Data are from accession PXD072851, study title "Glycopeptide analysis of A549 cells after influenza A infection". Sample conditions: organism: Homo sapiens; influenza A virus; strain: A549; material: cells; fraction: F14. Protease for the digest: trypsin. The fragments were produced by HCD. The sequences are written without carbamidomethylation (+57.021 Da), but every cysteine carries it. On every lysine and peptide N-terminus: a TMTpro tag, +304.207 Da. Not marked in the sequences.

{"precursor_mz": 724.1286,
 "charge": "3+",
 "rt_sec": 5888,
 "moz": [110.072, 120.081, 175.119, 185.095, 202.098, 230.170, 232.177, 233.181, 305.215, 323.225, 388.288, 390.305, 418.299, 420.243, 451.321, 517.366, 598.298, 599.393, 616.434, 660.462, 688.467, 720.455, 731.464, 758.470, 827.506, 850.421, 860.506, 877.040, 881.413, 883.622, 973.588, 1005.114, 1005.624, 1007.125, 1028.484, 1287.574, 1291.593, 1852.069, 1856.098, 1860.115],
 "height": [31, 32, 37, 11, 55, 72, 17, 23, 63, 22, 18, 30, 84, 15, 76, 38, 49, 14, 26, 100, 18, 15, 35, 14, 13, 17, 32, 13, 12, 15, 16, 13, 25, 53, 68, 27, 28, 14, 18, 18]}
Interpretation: IVVDELSNLKK
Chance of being right: 99%
Formula: C80[13C]21H175N17[15N]6O27
Monoisotopic mass: 2169.3554 Da
Precursor error: +3.9 ppm
Cleavages seen: 8 of 10
Protein: ASNSD1 upstream open reading frame protein (ASDURF, L0R819)
Organism: Homo sapiens
Precursor neutral mass: 2169.364 Da
Residues whose order the peaks leave open: S7-L9
Ions assigned:
305.22  tag ion
390.31  a1
418.30  b1
451.32  y1
517.37  b2
599.39  y5^2
616.43  b3
720.46  y7^2
731.46  b4
827.51  y9^2
860.51  b5
877.04  y10^2
883.62  y2
973.59  b6